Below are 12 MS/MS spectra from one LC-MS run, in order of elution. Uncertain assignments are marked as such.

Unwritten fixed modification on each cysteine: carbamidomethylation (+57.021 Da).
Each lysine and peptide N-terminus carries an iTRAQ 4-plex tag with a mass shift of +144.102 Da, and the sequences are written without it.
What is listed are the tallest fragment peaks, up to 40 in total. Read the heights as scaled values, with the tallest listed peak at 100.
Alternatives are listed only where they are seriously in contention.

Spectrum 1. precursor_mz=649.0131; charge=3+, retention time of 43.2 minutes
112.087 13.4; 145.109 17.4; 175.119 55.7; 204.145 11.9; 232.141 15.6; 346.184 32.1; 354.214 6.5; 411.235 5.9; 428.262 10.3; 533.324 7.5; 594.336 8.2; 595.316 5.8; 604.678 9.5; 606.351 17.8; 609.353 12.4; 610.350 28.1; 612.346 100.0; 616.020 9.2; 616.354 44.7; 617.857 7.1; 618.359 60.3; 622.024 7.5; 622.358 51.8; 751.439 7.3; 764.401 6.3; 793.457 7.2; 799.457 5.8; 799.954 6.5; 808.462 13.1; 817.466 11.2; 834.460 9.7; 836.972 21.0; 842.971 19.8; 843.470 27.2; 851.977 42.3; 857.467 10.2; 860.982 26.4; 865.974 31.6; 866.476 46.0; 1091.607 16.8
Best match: SGGPPPKRST[Phospho]PSGPVR
Probability: 0.85
Other candidates: none in contention
Labelled peaks: 112.087 immonium R-17, 145.109 whole tag, 175.119 y1, 204.145 a1, 232.141 b1, 346.184 b3, 354.214 y3-17, 411.235 y4-17, 428.262 y4, 533.324 b8^2, 594.336 y6-18, 595.316 y6-17, 612.346 y6, 616.354 precursor-98^3, 618.359 b10-98^2, 751.439 y13-98^2, 808.462 y15-98^2, 836.972 b15-98^2

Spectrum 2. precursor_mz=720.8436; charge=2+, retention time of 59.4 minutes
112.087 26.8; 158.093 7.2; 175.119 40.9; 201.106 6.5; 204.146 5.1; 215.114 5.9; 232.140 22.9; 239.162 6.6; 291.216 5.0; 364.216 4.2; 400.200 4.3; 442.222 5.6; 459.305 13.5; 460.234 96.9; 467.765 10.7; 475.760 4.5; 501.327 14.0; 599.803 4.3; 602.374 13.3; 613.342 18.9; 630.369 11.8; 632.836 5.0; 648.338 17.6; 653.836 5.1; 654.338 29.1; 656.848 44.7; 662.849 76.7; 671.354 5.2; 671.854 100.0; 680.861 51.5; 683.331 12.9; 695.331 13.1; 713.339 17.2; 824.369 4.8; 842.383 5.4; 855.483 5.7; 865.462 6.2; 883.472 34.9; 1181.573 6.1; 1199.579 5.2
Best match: SLREPSS[Phospho]PMGR
Probability: 0.95
Other candidates: none in contention
Labelled peaks: 112.087 immonium R-17, 158.093 y1-17, 175.119 y1, 204.146 a1, 215.114 y2-17, 232.140 b1, 364.216 b5^2, 442.222 y4-18, 460.234 y4, 501.327 b3, 602.374 a4, 613.342 b4-17, 630.369 b4, 671.854 precursor-98^2, 713.339 y7-98, 842.383 y8-98, 883.472 b7-98

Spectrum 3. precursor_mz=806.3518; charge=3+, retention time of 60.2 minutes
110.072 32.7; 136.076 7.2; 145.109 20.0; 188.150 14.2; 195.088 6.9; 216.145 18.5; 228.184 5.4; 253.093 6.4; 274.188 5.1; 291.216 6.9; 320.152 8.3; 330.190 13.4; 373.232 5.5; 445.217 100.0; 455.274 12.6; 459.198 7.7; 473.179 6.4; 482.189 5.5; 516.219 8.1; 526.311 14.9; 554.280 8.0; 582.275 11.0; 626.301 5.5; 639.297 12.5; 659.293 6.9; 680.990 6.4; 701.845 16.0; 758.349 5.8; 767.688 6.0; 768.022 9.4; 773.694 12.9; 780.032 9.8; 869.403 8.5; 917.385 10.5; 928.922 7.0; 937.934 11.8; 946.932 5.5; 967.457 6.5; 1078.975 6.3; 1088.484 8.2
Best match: ANDHGYDNFRSSNKYSS[Phospho]S
Probability: 0.30
Other candidates: ANDHGYDNFRSSNKYS[Phospho]SS 0.25; ANDHGYDNFRSS[Phospho]NKYSSS 0.15; ANDHGYDNFRS[Phospho]SNKYSSS 0.15
Labelled peaks under the best match: 110.072 immonium H, 136.076 immonium Y, 145.109 whole tag, 188.150 a1, 195.088 internal-HG, 216.145 b1, 253.093 internal-DH, 320.152 b5^2, 330.190 b2, 445.217 b3, 459.198 b7^2, 473.179 internal-DHGY, 516.219 b8^2, 554.280 a4, 582.275 b4, 639.297 b5, 659.293 b10-17^2, 701.845 y11-98^2, 773.694 precursor-98^3, 869.403 y14-98^2, 917.385 b7, 937.934 y15-98^2

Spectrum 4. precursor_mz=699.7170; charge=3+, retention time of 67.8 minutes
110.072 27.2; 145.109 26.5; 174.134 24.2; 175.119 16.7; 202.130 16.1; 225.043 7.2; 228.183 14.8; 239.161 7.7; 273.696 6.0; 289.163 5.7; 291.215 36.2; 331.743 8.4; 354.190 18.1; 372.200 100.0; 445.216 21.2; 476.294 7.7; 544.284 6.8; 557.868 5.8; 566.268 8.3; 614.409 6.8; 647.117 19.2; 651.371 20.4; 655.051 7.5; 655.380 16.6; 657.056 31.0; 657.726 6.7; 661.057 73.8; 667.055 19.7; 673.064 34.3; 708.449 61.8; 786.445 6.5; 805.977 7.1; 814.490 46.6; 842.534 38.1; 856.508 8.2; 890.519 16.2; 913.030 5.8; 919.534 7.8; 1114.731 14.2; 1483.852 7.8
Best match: GST[Phospho]PDSTLKPLRGQK
Probability: 0.99
Other candidates: none in contention
Labelled peaks: 145.109 whole tag, 174.134 a1, 202.130 b1, 289.163 b2, 291.215 y1, 372.200 b3-98, 476.294 y3, 557.868 y7^2, 614.409 y8^2, 667.055 precursor-98^3, 708.449 y10^2, 786.445 internal-PDSTLK, 805.977 y12-17^2, 814.490 y12^2, 842.534 y6, 1114.731 y7

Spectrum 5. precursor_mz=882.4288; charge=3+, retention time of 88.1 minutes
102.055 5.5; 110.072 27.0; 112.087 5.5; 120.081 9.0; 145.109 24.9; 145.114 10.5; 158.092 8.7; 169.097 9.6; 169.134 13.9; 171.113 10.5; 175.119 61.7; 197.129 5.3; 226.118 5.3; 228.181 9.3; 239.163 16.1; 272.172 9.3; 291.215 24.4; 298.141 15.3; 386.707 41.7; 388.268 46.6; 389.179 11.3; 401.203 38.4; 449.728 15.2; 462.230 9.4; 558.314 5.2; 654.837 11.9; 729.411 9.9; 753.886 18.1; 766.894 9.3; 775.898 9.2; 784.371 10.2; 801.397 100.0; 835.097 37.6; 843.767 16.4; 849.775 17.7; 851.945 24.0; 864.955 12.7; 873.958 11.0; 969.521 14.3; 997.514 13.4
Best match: RAGEQDPVPTPAELTS[Phospho]PGRASER
Probability: 0.70
Other candidates: RAGEQDPVPT[Phospho]PAELTSPGRASER 0.15
Labelled peaks under the best match: 102.055 immonium E, 112.087 immonium R-17, 145.109 whole tag, 158.092 y1-17, 169.097 internal-PA, 169.134 internal-PV-28, 175.119 y1, 197.129 internal-PV, 298.141 internal-PAE, 386.707 y7^2, 401.203 b6^2, 449.728 b7^2, 462.230 y4, 558.314 b4, 775.898 y15-98^2, 784.371 b6-17, 801.397 b6, 849.775 precursor-98^3, 873.958 y17-98^2, 969.521 a8, 997.514 b8

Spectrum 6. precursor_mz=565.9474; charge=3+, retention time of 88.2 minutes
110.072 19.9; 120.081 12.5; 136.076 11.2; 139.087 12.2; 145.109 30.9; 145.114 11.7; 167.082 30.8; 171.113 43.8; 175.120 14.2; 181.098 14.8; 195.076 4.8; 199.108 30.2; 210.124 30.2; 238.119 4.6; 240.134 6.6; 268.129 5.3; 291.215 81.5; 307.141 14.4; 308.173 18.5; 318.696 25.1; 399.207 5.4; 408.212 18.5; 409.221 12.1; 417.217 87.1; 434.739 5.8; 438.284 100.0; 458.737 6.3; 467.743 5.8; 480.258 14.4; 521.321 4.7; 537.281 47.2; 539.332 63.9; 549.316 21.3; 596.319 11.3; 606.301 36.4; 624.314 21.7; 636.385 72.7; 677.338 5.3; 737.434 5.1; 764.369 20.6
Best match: YTAGSAS[Phospho]PTPTFK
Probability: 0.98
Other candidates: none in contention
Labelled peaks: 120.081 immonium F, 136.076 immonium Y, 145.109 whole tag, 171.113 internal-PT-28, 181.098 internal-PT-18, 199.108 internal-PT, 291.215 y1, 308.173 b1, 318.696 y4^2, 409.221 b2, 438.284 y2, 480.258 b3, 521.321 y3-18, 537.281 b4, 539.332 y3, 596.319 a5, 606.301 b5-18, 624.314 b5, 636.385 y4, 677.338 b6-18, 737.434 y5, 764.369 b7-98

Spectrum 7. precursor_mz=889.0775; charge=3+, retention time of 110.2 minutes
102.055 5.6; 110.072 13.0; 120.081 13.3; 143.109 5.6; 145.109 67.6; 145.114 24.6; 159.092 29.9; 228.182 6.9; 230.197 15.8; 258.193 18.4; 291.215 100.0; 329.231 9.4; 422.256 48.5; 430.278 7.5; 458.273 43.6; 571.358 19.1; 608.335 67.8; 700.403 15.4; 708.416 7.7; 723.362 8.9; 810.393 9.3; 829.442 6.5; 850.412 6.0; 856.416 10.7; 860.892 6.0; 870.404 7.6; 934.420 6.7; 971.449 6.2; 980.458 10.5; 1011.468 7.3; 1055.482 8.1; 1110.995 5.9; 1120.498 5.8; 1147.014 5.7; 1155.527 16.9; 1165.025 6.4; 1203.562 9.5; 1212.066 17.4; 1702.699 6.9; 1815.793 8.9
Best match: IAELEEERSQGS[Phospho]TSNSDWMK
Probability: 0.35
Other candidates: IAELEEERS[Phospho]QGSTSNSDWMK 0.30; IAELEEERSQGST[Phospho]SNSDWMK 0.25
Labelled peaks under the best match: 102.055 immonium E, 145.109 whole tag, 159.092 immonium W, 230.197 a1, 258.193 b1, 291.215 y1, 329.231 b2, 422.256 y2, 430.278 a3, 458.273 b3, 571.358 b4, 608.335 y3, 700.403 b5, 723.362 y4, 810.393 y5, 829.442 b6, 856.416 precursor-98^3, 934.420 y15-98^2, 980.458 b17-98^2, 1011.468 y7, 1055.482 y17-98^2, 1155.527 y19-98^2

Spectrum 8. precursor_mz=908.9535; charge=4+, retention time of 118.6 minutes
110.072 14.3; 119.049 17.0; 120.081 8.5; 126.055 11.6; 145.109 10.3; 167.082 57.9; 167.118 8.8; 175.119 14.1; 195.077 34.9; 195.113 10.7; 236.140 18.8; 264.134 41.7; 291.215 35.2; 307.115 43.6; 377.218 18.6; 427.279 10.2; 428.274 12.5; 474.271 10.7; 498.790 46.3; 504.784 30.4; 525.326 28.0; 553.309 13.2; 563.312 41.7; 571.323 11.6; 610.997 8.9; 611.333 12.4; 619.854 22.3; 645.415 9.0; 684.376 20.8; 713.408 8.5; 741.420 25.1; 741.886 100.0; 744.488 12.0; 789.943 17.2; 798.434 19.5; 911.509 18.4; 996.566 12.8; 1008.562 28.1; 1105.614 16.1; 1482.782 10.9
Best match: VKEVHDELEDLPS[Phospho]PPPPLS[Phospho]PPPTTSPHK
Probability: 0.99
Other candidates: none in contention
Labelled peaks: 110.072 immonium H, 145.109 whole tag, 167.118 internal-PP-28, 195.113 internal-PP, 291.215 y1, 428.274 y2, 498.790 b6^2, 504.784 y8^2, 525.326 y3, 553.309 y9^2, 563.312 b7^2, 619.854 b8^2, 645.415 b3, 684.376 b9^2, 713.408 y5, 741.420 y13-98^2, 741.886 b10^2, 744.488 b4, 789.943 y14-98^2, 798.434 b11^2, 911.509 y7, 996.566 b6, 1008.562 y8, 1105.614 y9, 1482.782 b10

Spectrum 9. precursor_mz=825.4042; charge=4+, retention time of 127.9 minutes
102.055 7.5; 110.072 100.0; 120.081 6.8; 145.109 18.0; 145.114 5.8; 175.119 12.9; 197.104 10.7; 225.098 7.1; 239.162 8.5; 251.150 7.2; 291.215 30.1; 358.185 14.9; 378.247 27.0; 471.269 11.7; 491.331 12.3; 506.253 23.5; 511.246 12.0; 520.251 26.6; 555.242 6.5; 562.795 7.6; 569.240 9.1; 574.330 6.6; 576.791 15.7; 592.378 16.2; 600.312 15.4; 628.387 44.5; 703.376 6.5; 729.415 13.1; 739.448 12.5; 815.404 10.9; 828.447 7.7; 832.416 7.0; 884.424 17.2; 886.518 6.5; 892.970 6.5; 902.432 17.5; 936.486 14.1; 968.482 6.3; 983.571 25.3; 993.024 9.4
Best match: SGS[Phospho]LESQSHLLSEM[Oxidation]DSDKPFFTLSK
Probability: 0.55
Other candidates: S[Phospho]GSLESQSHLLSEM[Oxidation]DSDKPFFTLSK 0.40
Labelled peaks under the best match: 102.055 immonium E, 110.072 immonium H, 120.081 immonium F, 145.109 whole tag, 197.104 internal-SH-28, 225.098 internal-SH, 251.150 internal-HL, 291.215 y1, 358.185 b3-98, 378.247 y2, 471.269 b4-98, 491.331 y3, 520.251 b9-98^2, 569.240 b4, 576.791 b10-98^2, 592.378 y4, 600.312 b5-98, 628.387 y8^2, 729.415 y10^2, 739.448 y5, 815.404 b7-98, 886.518 y6, 902.432 b8-98, 936.486 y14-64^2, 968.482 y14^2, 983.571 y7

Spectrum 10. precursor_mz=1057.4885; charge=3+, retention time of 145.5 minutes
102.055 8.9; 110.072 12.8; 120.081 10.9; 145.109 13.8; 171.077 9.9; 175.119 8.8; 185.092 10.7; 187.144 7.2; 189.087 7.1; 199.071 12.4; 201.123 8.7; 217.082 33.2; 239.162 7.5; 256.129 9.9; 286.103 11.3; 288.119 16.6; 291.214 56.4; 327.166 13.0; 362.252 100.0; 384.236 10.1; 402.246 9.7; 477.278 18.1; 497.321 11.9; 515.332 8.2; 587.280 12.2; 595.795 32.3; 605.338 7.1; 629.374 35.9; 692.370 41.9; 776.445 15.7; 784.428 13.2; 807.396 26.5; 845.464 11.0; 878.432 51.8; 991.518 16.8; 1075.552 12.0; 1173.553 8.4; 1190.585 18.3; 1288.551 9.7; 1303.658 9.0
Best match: LGSLNFS[Phospho]TEDLSSEADTSTIADSQDAK
Probability: 0.75
Other candidates: LGSLNFST[Phospho]EDLSSEADTSTIADSQDAK 0.20
Labelled peaks under the best match: 102.055 immonium E, 120.081 immonium F, 145.109 whole tag, 171.077 internal-TS-18, 189.087 internal-TS, 199.071 internal-SE-18, 201.123 internal-SL, 217.082 internal-SE, 288.119 internal-SEA, 291.214 y1, 362.252 y2, 384.236 b3-18, 402.246 b3, 477.278 y3, 497.321 b4-18, 515.332 b4, 605.338 y4, 629.374 b5, 692.370 y5, 776.445 b6, 807.396 y6, 845.464 b7-98, 878.432 y7, 991.518 y8, 1075.552 b9-98, 1190.585 b10-98, 1288.551 b10, 1303.658 b11-98

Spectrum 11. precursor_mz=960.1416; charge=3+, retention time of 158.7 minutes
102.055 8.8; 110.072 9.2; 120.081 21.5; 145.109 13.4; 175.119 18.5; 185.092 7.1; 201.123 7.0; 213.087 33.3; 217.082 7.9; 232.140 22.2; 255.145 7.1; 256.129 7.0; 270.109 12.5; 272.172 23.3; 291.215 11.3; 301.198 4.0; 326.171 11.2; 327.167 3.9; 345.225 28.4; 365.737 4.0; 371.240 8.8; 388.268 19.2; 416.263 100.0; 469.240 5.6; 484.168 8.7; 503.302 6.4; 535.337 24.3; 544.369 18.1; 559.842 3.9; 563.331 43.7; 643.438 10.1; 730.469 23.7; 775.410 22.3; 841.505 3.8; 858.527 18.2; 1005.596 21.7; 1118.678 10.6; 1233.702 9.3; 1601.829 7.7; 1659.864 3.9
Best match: SLAFPDLS[Phospho]EGSSTEDLFQSVKPR
Probability: 0.40
Other candidates: SLAFPDLSEGSS[Phospho]TEDLFQSVKPR 0.25; SLAFPDLSEGS[Phospho]STEDLFQSVKPR 0.25; SLAFPDLSEGSST[Phospho]EDLFQSVKPR 0.10
Labelled peaks under the best match: 102.055 immonium E, 120.081 immonium F, 145.109 whole tag, 175.119 y1, 185.092 internal-PD-28, 213.087 internal-PD, 232.140 b1, 255.145 y2-17, 272.172 y2, 326.171 internal-PDL, 345.225 b2, 365.737 y5^2, 388.268 a3, 416.263 b3, 503.302 y7^2, 535.337 a4, 544.369 y3, 559.842 y8^2, 563.331 b4, 643.438 y4, 730.469 y5, 775.410 b6, 841.505 y6-17, 858.527 y6, 1005.596 y7, 1118.678 y8, 1233.702 y9

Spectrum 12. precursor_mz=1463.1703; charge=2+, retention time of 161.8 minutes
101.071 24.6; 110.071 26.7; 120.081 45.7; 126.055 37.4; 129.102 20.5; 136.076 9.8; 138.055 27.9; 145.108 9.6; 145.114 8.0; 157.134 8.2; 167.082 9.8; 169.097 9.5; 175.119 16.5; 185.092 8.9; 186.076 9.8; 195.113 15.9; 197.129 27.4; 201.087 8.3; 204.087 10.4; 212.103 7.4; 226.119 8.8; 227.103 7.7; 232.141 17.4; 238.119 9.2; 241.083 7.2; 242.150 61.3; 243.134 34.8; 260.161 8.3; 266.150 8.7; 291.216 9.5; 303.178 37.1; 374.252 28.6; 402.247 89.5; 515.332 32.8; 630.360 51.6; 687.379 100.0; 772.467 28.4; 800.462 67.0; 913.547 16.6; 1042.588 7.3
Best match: SAVLDGILEQLEDEDNS[Phospho]DGEQALQL
Probability: 0.90
Other candidates: none in contention
Labelled peaks: 101.071 immonium Q, 145.108 whole tag, 232.141 b1, 242.150 y2-18, 243.134 y2-17, 260.161 y2, 303.178 b2, 374.252 a3, 402.247 b3, 515.332 b4, 630.360 b5, 687.379 b6, 772.467 a7, 800.462 b7, 913.547 b8, 1042.588 b9

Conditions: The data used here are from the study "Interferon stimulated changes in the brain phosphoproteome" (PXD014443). Organism(s): Mus musculus. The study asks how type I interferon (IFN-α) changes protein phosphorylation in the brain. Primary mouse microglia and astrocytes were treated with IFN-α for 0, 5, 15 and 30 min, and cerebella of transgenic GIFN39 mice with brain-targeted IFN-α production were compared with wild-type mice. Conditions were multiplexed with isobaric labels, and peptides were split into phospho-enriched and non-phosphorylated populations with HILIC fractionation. Recorded for this sample: material: primary astrocytes; extract: singly phosphorylated peptides; fraction: 2. Proteolysis was carried out with trypsin. The data come from Q Exactive.